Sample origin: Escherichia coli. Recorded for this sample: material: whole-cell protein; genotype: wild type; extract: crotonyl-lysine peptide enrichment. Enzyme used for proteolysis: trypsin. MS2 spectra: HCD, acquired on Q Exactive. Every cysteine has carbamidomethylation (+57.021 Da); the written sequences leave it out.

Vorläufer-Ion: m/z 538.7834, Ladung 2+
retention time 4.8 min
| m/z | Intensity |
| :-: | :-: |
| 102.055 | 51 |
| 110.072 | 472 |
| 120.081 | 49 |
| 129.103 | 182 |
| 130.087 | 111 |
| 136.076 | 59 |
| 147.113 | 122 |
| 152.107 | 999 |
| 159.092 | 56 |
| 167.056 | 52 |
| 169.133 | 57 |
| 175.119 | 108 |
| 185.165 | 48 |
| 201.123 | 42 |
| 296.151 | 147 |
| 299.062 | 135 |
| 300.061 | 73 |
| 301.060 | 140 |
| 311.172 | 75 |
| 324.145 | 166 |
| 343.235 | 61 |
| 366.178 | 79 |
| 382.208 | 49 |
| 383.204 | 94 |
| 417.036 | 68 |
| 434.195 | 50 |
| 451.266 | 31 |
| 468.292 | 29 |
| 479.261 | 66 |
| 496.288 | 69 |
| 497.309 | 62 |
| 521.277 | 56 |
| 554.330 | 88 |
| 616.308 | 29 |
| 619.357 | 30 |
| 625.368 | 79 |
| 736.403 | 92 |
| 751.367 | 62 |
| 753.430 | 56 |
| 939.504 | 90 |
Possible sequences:
1. HWQAGPGK[+68.0262]K [near certain]
Modified residues: crotonylation on K8
Molecular formula: C50H73N15O12
Theoretical neutral mass: 1075.5563 Da
Fragment ions: 110.072 = Imm-H, 129.103 = y1-H2O, 324.145 = b2, 296.151 = a2, 147.113 = y1, 130.087 = y1-NH3, 736.403 = y7-NH3, 939.504 = y8, 554.330 = y5, 625.368 = y6, 497.309 = y4, 343.235 = y2, 753.430 = y7, 159.092 = Imm-W, 434.195 = b3-H2O